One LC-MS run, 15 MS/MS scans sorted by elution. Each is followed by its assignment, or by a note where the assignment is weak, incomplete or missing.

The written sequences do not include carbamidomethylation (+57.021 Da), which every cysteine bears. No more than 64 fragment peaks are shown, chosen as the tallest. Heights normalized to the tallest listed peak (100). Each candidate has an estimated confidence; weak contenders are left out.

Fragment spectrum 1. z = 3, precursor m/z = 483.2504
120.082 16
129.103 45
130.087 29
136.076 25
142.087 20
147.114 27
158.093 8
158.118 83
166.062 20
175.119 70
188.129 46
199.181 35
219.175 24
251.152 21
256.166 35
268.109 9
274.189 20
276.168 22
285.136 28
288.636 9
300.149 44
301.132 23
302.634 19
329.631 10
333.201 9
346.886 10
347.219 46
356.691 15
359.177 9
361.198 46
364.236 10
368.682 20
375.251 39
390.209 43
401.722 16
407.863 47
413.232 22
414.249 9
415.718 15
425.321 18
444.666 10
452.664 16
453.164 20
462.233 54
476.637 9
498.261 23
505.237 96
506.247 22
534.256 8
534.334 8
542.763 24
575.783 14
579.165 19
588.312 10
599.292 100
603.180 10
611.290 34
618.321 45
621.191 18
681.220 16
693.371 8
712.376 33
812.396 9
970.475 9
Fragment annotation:
ion	m/z
y1	175.119
y4	390.209
y5	505.237
y6	618.321
y8	812.396
y10	970.475
y11++	542.763
y12++	611.290
y12+++	407.863
b3	364.236
b7	693.371
b8++	415.718
y1-NH3	158.093
a2	199.181
Suggested sequence: LIHNSAGHLN(deam)GSAR
Est. probability: 0.99
Order not fixed by the main ion series: S5-A6, G11-A13

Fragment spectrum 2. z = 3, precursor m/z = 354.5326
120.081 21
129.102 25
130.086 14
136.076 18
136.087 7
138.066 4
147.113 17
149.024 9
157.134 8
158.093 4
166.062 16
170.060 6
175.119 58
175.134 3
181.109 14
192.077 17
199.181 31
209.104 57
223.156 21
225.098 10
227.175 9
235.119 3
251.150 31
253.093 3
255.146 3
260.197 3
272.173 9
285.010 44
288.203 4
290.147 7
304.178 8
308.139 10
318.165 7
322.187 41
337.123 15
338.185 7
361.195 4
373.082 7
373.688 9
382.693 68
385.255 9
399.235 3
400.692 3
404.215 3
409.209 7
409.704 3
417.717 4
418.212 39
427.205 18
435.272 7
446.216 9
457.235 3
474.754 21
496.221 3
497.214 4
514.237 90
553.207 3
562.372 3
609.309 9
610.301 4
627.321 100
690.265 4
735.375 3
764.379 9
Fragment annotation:
ion	m/z
y1	175.119
y2	290.147
y3	427.205
y4	514.237
y5	627.321
y6	764.379
y6++	382.693
y7++	418.212
y8++	474.754
b2	227.175
b4	435.272
y1-NH3	158.093
y4-H2O	496.221
y4-NH3	497.214
y5-H2O	609.309
y6-H2O++	373.688
y7-H2O++	409.209
a2	199.181
int. AH-CO	181.109
int. AH	209.104
int. HL-CO	223.156
int. SH	225.098
int. HL	251.150
int. HD	253.093
int. LAH	322.187
int. HLS	338.185
Suggested sequence: ILAHLSHDR
Est. probability: 0.99
Order not fixed by the main ion series: none

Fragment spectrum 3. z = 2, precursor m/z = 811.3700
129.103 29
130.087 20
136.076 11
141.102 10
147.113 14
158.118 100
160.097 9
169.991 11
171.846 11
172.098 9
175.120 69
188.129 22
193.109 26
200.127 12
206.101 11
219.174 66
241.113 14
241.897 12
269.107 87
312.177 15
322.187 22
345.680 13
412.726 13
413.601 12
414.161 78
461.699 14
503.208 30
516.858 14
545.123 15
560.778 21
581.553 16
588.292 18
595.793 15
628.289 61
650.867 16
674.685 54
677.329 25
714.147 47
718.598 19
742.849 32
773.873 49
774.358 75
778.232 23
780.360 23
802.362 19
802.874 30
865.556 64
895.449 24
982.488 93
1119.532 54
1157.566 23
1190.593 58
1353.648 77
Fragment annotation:
ion	m/z
y1	175.120
y2	322.187
y7	895.449
y8	982.488
y9	1119.532
y10	1190.593
y10++	595.793
y11	1353.648
y11++	677.329
y12++	742.849
b2	269.107
b4	503.208
b3-H2O	414.161
a2	241.113
precursor-H2O++	802.362
precursor-NH3++	802.874
Y immonium	136.076
Suggested sequence: HMYAHSGEHHLFR
Est. probability: 0.90
Order not fixed by the main ion series: G7-L11

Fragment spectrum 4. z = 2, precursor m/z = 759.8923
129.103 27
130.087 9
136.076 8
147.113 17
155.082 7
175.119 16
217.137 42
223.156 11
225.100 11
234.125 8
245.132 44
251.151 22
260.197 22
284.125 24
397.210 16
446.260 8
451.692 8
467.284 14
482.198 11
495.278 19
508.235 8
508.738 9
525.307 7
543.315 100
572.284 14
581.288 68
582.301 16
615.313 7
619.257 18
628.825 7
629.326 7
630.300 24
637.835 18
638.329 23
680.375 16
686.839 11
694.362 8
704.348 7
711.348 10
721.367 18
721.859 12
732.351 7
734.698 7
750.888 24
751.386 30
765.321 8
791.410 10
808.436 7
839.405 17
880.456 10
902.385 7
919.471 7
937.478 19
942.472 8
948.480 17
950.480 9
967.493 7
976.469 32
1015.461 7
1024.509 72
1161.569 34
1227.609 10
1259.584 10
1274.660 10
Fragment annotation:
ion	m/z
y1	147.113
y2	260.197
y4	446.260
y5	543.315
y6	680.375
y7	808.436
y8	937.478
y9	1024.509
y10	1161.569
y10++	581.288
y11	1274.660
y11++	637.835
y12++	694.362
b2	245.132
b4	495.278
b5	582.301
b6	711.348
b7	839.405
b8	976.469
b11	1259.584
b11++	630.300
b12++	686.839
y1-H2O	129.103
y1-NH3	130.087
y7-NH3	791.410
y8-H2O	919.471
y10-H2O++	572.284
y11-H2O++	628.825
y11-NH3++	629.326
a2	217.137
a4	467.284
a8	948.480
precursor-H2O++	750.888
precursor-NH3++	751.386
int. PG	155.082
int. LH-CO	223.156
int. HS	225.100
int. LH	251.151
int. PGQ(deam)	284.125
int. PGQ(deam)L	397.210
int. HSEQ	482.198
Suggested sequence: MLLHSEQHPGQ(deam)LK
Est. probability: 0.99
Order not fixed by the main ion series: G10-Q11

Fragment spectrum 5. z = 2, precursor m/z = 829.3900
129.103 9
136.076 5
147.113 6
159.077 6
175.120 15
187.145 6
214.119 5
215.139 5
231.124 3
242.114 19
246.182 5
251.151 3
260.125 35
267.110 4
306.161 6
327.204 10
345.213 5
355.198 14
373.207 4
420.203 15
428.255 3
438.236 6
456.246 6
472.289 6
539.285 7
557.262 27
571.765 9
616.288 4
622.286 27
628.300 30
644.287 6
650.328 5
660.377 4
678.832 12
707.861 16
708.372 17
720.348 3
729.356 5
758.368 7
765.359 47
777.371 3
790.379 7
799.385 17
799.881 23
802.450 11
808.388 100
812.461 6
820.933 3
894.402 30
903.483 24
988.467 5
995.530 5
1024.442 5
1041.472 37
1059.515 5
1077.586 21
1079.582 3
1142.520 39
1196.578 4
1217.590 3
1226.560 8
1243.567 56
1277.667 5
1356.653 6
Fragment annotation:
ion	m/z
y1	175.120
y2	306.161
y3	420.203
y4	557.262
y5	628.300
y6	765.359
y7	894.402
y8	1041.472
y9	1142.520
y9++	571.765
y10	1243.567
y10++	622.286
y11	1356.653
y11++	678.832
y12++	729.356
y8-NH3	1024.442
y12-H2O++	720.348
int. GT	159.077
int. TI-CO	187.145
int. TI	215.139
int. EH	267.110
int. GTIT	373.207
Suggested sequence: (ac)-TGTITTFEHAHNMR
Est. probability: 0.99
Order not fixed by the main ion series: T1-G2

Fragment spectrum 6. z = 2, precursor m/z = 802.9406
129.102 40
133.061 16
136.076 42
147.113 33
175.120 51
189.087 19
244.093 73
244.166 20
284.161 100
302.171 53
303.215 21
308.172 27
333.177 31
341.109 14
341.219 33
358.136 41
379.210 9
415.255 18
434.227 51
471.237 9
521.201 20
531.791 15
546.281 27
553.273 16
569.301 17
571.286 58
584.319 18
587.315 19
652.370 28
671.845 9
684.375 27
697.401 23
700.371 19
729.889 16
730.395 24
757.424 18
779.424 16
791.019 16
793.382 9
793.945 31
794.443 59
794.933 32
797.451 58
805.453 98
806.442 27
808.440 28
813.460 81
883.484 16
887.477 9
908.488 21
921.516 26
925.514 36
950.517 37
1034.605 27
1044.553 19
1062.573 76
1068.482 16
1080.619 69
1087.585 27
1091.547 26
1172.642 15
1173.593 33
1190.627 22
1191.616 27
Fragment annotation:
ion	m/z
y1	147.113
y3	333.177
y4	434.227
y5	571.286
y6	684.375
y7	797.451
y8	925.514
y9	1062.573
y9++	531.791
y10	1190.627
y11++	652.370
b2	189.087
b3	302.171
b4	415.255
b7	808.440
b8	921.516
b9	1034.605
b13++	729.889
y1-H2O	129.102
y5-H2O	553.273
y8-NH3	908.488
y9-H2O	1044.553
y10-NH3	1173.593
y10-NH3++	587.315
b3-H2O	284.161
precursor-H2O++	793.945
precursor-NH3++	794.443
int. LQH	379.210
b13++ 13C	730.395
Suggested sequence: STLLQHQLLHTGEK
Est. probability: 0.99
Order not fixed by the main ion series: S1-T2, G12-E13

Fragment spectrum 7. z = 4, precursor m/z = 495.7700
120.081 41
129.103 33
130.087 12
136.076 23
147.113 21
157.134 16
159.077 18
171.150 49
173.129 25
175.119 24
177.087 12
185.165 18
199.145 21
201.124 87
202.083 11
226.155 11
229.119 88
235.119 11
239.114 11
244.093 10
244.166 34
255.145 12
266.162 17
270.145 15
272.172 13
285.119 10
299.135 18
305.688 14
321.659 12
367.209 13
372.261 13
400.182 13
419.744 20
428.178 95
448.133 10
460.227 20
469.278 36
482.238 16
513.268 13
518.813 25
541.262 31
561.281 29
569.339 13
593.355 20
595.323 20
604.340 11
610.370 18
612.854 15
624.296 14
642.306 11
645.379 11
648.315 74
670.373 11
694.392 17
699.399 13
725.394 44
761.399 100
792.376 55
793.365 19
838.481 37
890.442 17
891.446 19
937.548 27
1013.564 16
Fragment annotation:
ion	m/z
y1	147.113
y2	244.166
y3	372.261
y5	610.370
y5++	305.688
y6	725.394
y7	838.481
y7++	419.744
y8	937.548
y8++	469.278
y9++	518.813
y10++	569.339
y11++	612.854
b3	299.135
b4	428.178
b5	541.262
b6	642.306
y1-H2O	129.103
y1-NH3	130.087
y2-H2O	226.155
y11-NH3++	604.340
b6-H2O	624.296
a4	400.182
a5	513.268
int. THK	367.209
int. DTHK	482.238
Suggested sequence: PSNELTNSTVVIDTHKPK
Est. probability: 0.90
Order not fixed by the main ion series: P1-N3, T14-H15

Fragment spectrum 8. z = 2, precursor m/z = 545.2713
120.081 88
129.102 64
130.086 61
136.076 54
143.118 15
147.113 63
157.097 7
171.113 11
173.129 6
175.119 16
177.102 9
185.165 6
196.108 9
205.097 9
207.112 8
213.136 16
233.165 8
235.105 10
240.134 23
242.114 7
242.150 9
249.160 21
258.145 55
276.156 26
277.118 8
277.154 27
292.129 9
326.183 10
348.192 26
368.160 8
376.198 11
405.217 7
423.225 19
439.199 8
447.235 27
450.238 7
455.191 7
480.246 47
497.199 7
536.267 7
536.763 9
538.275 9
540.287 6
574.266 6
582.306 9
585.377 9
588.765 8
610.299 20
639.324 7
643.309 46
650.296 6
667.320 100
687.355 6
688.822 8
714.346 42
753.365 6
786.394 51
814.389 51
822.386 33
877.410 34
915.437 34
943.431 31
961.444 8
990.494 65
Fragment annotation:
ion	m/z
y1	147.113
y2	276.156
y3	423.225
y4	480.246
y5	643.309
y6	714.346
y7	877.410
y8	990.494
y1-H2O	129.102
y1-NH3	130.086
y2-H2O	258.145
y3-H2O	405.217
a3	348.192
precursor-H2O++	536.267
int. GF-CO	177.102
int. GF	205.097
int. IY-CO	249.160
int. FE	277.118
int. IY	277.154
int. AYG	292.129
int. YGF	368.160
int. AYGF	439.199
int. YAYG	455.191
F immonium	120.081
Y immonium	136.076
Suggested sequence: (ac)-GIYAYGFEK
Est. probability: 0.90
Order not fixed by the main ion series: none

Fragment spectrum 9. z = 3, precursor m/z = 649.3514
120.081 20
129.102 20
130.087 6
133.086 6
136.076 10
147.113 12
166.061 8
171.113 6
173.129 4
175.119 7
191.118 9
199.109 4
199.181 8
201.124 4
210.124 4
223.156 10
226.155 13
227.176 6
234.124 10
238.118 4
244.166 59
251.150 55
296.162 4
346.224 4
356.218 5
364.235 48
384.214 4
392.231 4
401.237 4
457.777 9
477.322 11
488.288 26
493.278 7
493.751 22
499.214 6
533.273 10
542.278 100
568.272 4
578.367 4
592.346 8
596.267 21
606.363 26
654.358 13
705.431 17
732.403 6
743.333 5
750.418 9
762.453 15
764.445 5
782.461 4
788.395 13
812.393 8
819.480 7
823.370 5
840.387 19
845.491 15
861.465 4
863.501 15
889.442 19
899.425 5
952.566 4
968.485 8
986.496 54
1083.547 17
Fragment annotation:
ion	m/z
y1	147.113
y2	244.166
y4	488.288
y7	788.395
y8	889.442
y9	986.496
y9++	493.751
y10	1083.547
y10++	542.278
b2	251.150
b3	364.235
b4	477.322
b5	606.363
b6	705.431
b7	762.453
b8	863.501
y1-H2O	129.102
y1-NH3	130.087
y2-H2O	226.155
y9-H2O	968.485
y10-H2O++	533.273
b3-H2O	346.224
b8-H2O	845.491
a2	223.156
a5	578.367
int. TP-CO	171.113
int. TP	199.109
int. II-CO	199.181
int. II	227.176
int. TPP	296.162
int. IIE	356.218
int. HIIE	493.278
int. PTGN(deam)Q	499.214
int. PPTGN(deam)Q	596.267
F immonium	120.081
Suggested sequence: LHIIEVGTPPTGN(deam)QPFPK
Est. probability: 0.55
Competing matches: LHIIEVGTPPTGNQ(deam)PFPK - 0.40
The peaks do not settle the modification site.

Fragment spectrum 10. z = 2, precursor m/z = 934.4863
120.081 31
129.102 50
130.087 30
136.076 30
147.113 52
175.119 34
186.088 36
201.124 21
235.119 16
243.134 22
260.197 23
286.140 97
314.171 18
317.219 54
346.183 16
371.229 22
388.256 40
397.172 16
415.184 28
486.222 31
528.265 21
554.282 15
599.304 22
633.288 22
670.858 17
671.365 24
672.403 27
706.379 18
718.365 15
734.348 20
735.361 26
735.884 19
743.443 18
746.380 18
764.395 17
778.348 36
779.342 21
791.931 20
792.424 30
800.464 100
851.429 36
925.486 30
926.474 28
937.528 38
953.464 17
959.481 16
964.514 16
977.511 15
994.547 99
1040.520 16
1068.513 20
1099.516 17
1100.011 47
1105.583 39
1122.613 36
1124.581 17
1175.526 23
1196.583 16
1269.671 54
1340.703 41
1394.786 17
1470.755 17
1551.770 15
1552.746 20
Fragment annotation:
ion	m/z
y1	147.113
y2	260.197
y3	317.219
y4	388.256
y7	672.403
y8	743.443
y9	800.464
y10	937.528
y11	994.547
y12	1122.613
y13	1269.671
y14	1340.703
y14++	670.858
b3	286.140
b5	528.265
b6	599.304
b7	746.380
b10	1068.513
b12	1196.583
b16	1551.770
y1-H2O	129.102
y1-NH3	130.087
y4-NH3	371.229
y11-NH3	977.511
y12-NH3	1105.583
a10	1040.520
precursor-H2O++	925.486
int. QG	186.088
int. LQ(deam)	243.134
int. LQ(deam)A	314.171
int. GDLQ(deam)	415.184
F immonium	120.081
y14++ 13C	671.365
Suggested sequence: IGDLQ(deam)AFQGHGAGNLAGLK
Est. probability: 0.98
Order not fixed by the main ion series: I1-D3, L4-Q5, G13-L15

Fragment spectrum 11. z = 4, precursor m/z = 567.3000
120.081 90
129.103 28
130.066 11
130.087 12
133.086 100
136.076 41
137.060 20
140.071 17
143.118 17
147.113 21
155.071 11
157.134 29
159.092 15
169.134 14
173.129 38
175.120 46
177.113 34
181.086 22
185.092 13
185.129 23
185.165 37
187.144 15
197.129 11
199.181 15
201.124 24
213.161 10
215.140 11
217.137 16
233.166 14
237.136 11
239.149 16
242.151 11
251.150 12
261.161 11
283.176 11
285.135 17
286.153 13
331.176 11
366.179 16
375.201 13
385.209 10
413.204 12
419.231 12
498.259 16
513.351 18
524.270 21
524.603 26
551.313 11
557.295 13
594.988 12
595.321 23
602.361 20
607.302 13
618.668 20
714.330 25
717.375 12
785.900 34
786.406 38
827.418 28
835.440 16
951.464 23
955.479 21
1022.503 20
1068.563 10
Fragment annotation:
ion	m/z
y1	175.120
y3	498.259
y5	714.330
y6	827.418
y7	955.479
y8	1068.563
y11++	717.375
y12++	785.900
y12+++	524.270
y13++	835.440
y13+++	557.295
y14+++	594.988
y15+++	618.668
b4	413.204
a2	185.092
a4	385.209
int. VHE	366.179
W immonium	159.092
y12+++ 13C	524.603
y14+++ 13C	595.321
y12++ 13C	786.406
Suggested sequence: (pyro)-QTSLALVHEVHIQLSEWHR
Est. probability: 0.99
Order not fixed by the main ion series: Q1-L4, E9-H11, S15-E16, W17-H18

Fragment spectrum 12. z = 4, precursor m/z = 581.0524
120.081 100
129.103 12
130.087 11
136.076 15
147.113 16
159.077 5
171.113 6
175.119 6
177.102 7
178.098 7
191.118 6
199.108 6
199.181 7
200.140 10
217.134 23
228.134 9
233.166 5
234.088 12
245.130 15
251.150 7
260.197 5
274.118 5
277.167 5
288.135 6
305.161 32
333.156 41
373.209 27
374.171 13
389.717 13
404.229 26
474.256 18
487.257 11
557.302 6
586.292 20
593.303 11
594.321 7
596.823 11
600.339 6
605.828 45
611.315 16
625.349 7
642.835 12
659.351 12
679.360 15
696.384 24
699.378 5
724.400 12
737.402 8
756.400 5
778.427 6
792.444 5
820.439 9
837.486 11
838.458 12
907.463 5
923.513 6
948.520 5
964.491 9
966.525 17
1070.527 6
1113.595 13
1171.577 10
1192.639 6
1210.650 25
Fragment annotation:
ion	m/z
y1	147.113
y3	373.209
y4	474.256
y5	611.315
y6	724.400
y7	837.486
y8	966.525
y9	1113.595
y9++	557.302
y10	1210.650
y10++	605.828
y11++	679.360
y1-H2O	129.103
y1-NH3	130.087
y5-H2O	593.303
y8-H2O	948.520
y10-H2O	1192.639
y10-H2O++	596.823
int. TG	159.077
int. PT-CO	171.113
int. PT	199.108
int. FP-CO	217.134
int. FP	245.130
int. LH	251.150
int. PFE	374.171
int. PFEL	487.257
int. PFELL	600.339
int. PFELLH	737.402
F immonium	120.081
Y immonium	136.076
Suggested sequence: (ac)-VYVPTGFSAFPFELLHTPEK
Est. probability: 0.99
Order not fixed by the main ion series: V1-A9, P18-E19

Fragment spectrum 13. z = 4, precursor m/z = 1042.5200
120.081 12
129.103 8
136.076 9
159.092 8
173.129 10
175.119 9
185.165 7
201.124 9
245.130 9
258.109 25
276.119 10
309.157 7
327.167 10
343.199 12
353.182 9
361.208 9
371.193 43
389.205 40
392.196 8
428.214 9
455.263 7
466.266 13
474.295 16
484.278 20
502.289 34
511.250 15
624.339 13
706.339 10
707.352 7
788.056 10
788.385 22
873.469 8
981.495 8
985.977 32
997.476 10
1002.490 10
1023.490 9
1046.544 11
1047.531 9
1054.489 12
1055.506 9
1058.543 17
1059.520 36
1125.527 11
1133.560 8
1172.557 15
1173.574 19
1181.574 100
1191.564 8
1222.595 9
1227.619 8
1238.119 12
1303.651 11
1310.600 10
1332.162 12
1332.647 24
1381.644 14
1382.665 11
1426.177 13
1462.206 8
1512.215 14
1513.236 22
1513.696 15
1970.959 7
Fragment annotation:
ion	m/z
y6	706.339
y9	997.476
y10	1054.489
y11	1125.527
y13	1310.600
y14	1381.644
y19	1970.959
y19++	985.977
y20++	1059.520
y22++	1181.574
y22+++	788.056
y23++	1238.119
y24++	1303.651
y25++	1332.162
y27++	1426.177
y29++	1512.215
b3	276.119
b4	389.205
b5	502.289
y1-H2O	129.103
y22-H2O++	1172.557
b3-H2O	258.109
b4-H2O	371.193
b5-H2O	484.278
a4	361.208
a5	474.295
int. SL-CO	173.129
int. SL	201.124
int. PF	245.130
int. PTQ-H2O	309.157
int. PTQ	327.167
int. ITAG	343.199
int. PFF	392.196
int. PTQT	428.214
F immonium	120.081
y22+++ 13C	788.385
Suggested sequence: TSSLIPTQTTITAGMGMLPFFPNQHIAGQAGPGHSNTQEK as its M+1 isotope
Est. probability: 0.90
Order not fixed by the main ion series: T1-S3, P6-I11, T12-A13, G14-M15, P19-F20, P22-I26, G28-Q29, P32-H34, S35-K40

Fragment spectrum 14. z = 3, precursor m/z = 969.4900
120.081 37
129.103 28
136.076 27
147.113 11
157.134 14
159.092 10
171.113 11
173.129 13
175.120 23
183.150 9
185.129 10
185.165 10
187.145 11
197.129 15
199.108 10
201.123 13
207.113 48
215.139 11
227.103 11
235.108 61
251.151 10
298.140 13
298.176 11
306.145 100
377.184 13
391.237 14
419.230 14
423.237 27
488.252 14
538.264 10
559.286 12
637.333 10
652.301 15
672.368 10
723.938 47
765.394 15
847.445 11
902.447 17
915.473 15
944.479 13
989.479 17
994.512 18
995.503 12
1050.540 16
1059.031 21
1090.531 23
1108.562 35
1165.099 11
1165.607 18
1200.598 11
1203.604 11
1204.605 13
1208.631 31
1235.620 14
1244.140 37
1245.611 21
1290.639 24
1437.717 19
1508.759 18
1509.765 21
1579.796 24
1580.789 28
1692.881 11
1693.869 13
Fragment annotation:
ion	m/z
y1	175.120
y3	423.237
y4	538.264
y5	652.301
y6	765.394
y7	902.447
y8	989.479
y9	1090.531
y10	1203.604
y11	1290.639
y12	1437.717
y13	1508.759
y14	1579.796
y15	1692.881
y16++	915.473
y18++	994.512
y19++	1059.031
y20++	1108.562
y21++	1165.099
y22++	1208.631
y23++	1244.140
b2	235.108
b3	306.145
b4	419.230
y23-NH3++	1235.620
b6-H2O	559.286
b7-H2O	672.368
a2	207.113
a4	391.237
int. AI-CO	157.134
int. SL-CO	173.129
int. AI	185.129
int. LT-CO	187.145
int. LT-H2O	197.129
int. SL	201.123
int. LT	215.139
int. HL	251.151
int. AAFS	377.184
F immonium	120.081
y21++ 13C	1165.607
y10 13C	1204.605
y13 13C	1509.765
y14 13C	1580.789
Suggested sequence: SFAIASLVETGHLAAFSLTSHLNDTFR as its M+1 isotope
Est. probability: 0.90
Order not fixed by the main ion series: S1-F2, T10-G11, T25-F26

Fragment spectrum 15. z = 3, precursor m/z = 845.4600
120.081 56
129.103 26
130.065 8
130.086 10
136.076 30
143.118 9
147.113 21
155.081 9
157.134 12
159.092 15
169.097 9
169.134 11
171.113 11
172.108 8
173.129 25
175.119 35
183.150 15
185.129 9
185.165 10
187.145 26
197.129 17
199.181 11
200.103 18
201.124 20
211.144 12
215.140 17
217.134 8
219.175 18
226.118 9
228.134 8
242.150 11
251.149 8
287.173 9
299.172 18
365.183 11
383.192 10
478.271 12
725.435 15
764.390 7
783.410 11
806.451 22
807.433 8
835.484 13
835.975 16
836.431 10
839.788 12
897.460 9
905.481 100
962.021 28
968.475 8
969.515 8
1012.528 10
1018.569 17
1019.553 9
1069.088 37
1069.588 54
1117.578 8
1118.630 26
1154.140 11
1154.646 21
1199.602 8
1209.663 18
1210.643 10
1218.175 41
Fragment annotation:
ion	m/z
y1	175.119
y4++	287.173
y10	1117.578
y14++	783.410
y16++	905.481
y17++	962.021
y18++	1018.569
y19++	1069.088
y20++	1118.630
y21++	1154.140
y22++	1218.175
y22-NH3++	1209.663
a2	200.103
precursor-NH3+++	839.788
int. QAV	299.172
F immonium	120.081
y19++ 13C	1069.588
y21++ 13C	1154.646
Suggested sequence: (ac)-GQAVTLLPFFTSLTGGSLEELRR
Est. probability: 0.99
Order not fixed by the main ion series: P8-F9, F10-L13, T14-E19, E20-R22

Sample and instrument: Material from Homo sapiens was analysed. Sample details: run type: fraction series; strain: HEK293; material: cells; dose: 250 µg peptide; fraction: 06. Digestion enzyme: trypsin. Fragmentation was done with HCD.